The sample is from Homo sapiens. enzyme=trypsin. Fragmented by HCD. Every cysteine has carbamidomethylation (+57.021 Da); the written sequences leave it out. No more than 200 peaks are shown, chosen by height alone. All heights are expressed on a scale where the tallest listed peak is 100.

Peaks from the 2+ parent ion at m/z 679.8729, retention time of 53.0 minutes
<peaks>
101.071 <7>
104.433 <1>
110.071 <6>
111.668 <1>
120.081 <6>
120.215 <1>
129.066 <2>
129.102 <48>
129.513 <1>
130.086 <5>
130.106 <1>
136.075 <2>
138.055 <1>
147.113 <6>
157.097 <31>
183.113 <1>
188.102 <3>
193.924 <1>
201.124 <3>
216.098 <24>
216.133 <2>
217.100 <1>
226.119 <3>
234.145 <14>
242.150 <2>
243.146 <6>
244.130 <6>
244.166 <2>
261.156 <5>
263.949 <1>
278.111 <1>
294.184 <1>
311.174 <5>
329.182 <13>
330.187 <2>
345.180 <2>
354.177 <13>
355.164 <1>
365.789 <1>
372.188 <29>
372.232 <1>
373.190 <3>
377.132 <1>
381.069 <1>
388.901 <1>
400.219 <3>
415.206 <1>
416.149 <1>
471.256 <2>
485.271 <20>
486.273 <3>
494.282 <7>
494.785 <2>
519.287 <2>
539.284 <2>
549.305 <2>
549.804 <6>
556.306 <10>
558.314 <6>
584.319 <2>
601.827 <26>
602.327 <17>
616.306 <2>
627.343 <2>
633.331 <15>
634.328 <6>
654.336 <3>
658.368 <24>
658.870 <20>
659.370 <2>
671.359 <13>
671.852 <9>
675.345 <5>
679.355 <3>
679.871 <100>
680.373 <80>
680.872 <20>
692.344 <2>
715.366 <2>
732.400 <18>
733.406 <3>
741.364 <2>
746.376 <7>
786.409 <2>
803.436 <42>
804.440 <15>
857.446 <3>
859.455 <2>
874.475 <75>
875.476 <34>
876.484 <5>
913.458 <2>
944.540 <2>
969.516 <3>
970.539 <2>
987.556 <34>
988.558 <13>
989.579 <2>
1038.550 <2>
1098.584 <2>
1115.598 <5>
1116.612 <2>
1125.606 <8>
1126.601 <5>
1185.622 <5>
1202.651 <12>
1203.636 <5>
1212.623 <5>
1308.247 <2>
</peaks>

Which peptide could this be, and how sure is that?
[Carbamyl]-ISQLAAVNRESK
Confidence: confident

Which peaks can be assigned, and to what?
101.071 (imm. Q), 129.102 (a1), 130.086 (y1-NH3), 130.106 (a1+i), 147.113 (y1), 157.097 (b1), 188.102 (internal SQ-CO), 216.098 (internal SQ), 216.133 (a2), 217.100 (internal SQ+i), 226.119 (b2-H2O), 234.145 (y2), 242.150 (internal QL), 244.130 (b2), 311.174 (internal SQL-H2O), 329.182 (internal SQL), 330.187 (internal SQL+i), 345.180 (y3-H2O), 354.177 (b3-H2O), 355.164 (b3-NH3), 372.188 (b3), 373.190 (b3+i), 400.219 (internal SQLA), 485.271 (b4), 486.273 (b4+i), 494.282 (y9^2), 494.785 (y9^2+i), 519.287 (y4), 539.284 (b5-NH3), 549.305 (y10-H2O^2), 549.804 (y10-NH3^2), 556.306 (b5), 558.314 (y10^2), 601.827 (y11^2), 602.327 (y11^2+i), 616.306 (y5-NH3), 627.343 (b6), 633.331 (y5), 671.359 (p-NH3^2), 679.871 (p^2), 680.373 (p^2+i), 680.872 (p^2+2i), 715.366 (y6-NH3), 732.400 (y6), 733.406 (y6+i), 786.409 (y7-NH3), 803.436 (y7), 804.440 (y7+i), 857.446 (y8-NH3), 874.475 (y8), 875.476 (y8+i), 876.484 (y8+2i), 970.539 (y9-NH3), 987.556 (y9), 988.558 (y9+i), 1098.584 (y10-NH3), 1125.606 (b10), 1126.601 (b10+i), 1185.622 (y11-NH3), 1202.651 (y11), 1212.623 (b11)

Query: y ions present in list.
y1, y2, y4, y5, y6, y7, y8, y9, y10 and y11.

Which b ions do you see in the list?
b1, b2, b3, b4, b5, b6, b10 and b11.

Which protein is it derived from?
Protein PML (PML, P29590), residues 624 to 635.

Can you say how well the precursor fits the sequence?
Expected m/z 679.8730; deviation -0.1 ppm.